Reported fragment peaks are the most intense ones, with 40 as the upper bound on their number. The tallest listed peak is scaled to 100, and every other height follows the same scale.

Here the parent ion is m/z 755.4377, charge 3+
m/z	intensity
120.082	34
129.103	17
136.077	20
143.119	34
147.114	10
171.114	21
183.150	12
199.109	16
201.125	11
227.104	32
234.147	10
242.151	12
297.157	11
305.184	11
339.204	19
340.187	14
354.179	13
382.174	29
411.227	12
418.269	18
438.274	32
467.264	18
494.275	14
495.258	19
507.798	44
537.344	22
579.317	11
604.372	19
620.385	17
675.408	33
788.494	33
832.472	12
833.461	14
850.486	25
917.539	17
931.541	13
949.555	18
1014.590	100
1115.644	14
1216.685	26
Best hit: GIGNGLPLGAVVTTPEIASVLASK (prob. 0.99)
PTMs: none; Precursor mass error: +5.5 ppm; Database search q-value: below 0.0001; Neutral mass: 2263.291 Da
Peak annotations: 147.114 y1 +K, 234.147 y2 +S, 305.184 y3 +A, 418.269 y4 +L, 604.372 y6 +SV, 675.408 y7 +A, 788.494 y8 +I, 917.539 y9 +E, 1014.590 y10 +P, 507.798 y10^2, 1115.644 y11 +T, 1216.685 y12 +T, 171.114 b2 +GI, 850.486 b10, 949.555 b11 +V, 129.103 y1-H2O, 201.125 y4-NH3^2, 382.174 b5-NH3, 494.275 b6-H2O, 495.258 b6-NH3, 832.472 b10-H2O, 833.461 b10-NH3, 931.541 b11-H2O, 143.119 a2, 199.109 internal-TP, 227.104 internal-PE, 242.151 internal-LGA, 339.204 internal-PLGA, 340.187 internal-PEI, 411.227 internal-PEIA, 438.274 internal-PLGAV, 537.344 internal-PLGAVV

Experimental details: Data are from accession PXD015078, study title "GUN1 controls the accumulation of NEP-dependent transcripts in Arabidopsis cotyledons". Sample source (organism): Arabidopsis thaliana. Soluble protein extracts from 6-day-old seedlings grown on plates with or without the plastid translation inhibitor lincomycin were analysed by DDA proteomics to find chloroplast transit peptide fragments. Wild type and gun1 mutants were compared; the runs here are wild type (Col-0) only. Experimental condition: strain: Col-0; genotype: wild type; material: seedlings (cotyledons); treatment: lincomycin; time: 6 days after sowing; extract: soluble protein fraction. Digestion was done with trypsin. Spectrometer: Q Exactive.